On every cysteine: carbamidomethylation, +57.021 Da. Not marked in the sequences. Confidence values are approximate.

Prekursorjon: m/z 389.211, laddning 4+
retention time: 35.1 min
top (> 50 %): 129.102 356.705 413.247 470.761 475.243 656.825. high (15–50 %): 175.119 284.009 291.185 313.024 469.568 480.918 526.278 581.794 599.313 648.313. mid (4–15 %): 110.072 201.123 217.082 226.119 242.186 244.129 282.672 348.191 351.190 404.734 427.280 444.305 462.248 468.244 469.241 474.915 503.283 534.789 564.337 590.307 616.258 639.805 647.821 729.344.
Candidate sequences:
1. IKDEQDLMHIRR - firm
Modified residues: none
Chemical formula: C65H112N22O20S
Calculated monoisotopic mass: 1552.8144 Da
Intensity explained: 67%
Backbone bonds with an ion: 10 of 11
Taxon: Homo sapiens
Observed mass: 1552.815 Da
Residues whose order the peaks leave open: I10-R11
Peak labels: 110.072 immonium H, 175.119 y1, 242.186 b2, 244.129 KD internal, 282.672 y4-NH3++, 291.185 y4++, 348.191 y5-NH3++, 356.705 y5++, 404.734 y6-NH3++, 413.247 y6++, 427.280 y3-NH3, 444.305 y3, 462.248 y7-NH3++, 468.244 b4-H2O, 470.761 y7++, 480.918 y11+++, 526.278 y8-NH3++, 534.789 y8++, 564.337 y4-NH3, 590.307 y9-H2O++, 599.313 y9++, 647.821 y10-H2O++, 648.313 y10-NH3++, 656.825 y10++, 729.344 b6

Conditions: This one is from Homo sapiens. Peptides were generated by digestion with trypsin. Fragmentation used: HCD.